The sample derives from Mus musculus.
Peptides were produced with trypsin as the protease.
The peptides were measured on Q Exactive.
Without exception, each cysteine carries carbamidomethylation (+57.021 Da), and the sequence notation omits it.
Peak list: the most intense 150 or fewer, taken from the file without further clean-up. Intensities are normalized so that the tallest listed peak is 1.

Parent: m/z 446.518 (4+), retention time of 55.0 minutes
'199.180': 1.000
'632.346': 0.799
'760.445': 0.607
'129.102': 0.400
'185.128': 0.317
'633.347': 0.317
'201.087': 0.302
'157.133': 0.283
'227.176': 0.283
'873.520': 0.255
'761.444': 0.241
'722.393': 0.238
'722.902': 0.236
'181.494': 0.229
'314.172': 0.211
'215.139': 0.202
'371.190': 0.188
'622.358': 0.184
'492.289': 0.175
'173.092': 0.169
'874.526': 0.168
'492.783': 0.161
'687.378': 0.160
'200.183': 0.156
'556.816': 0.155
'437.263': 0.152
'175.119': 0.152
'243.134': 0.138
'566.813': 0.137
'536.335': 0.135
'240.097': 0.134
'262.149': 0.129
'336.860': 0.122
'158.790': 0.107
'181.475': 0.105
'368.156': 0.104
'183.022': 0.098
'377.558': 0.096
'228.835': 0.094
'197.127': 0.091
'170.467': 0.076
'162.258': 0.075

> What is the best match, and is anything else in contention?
{"ILLAELEQLKGQGKSR": "very high, 99%"}

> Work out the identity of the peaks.
157.133 LA-CO internal; 173.092 AE-CO internal; 175.119 y1; 185.128 LA internal; 199.180 a2; 200.183 a2 iso1; 201.087 AE internal; 215.139 EL-CO internal; 227.176 b2; 243.134 EL internal; 262.149 y2; 314.172 LAE internal; 371.190 LEQ internal; 437.263 y8^2+; 492.289 y9-H2O^2+; 492.783 y9-NH3^2+; 556.816 y10-H2O^2+; 622.358 y11^2+; 632.346 y6; 633.347 y6 iso1; 722.393 y13^2+; 760.445 y7; 761.444 y7 iso1; 873.520 y8; 874.526 y8 iso1

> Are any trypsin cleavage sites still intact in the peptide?
2 altogether: after K10 and K14.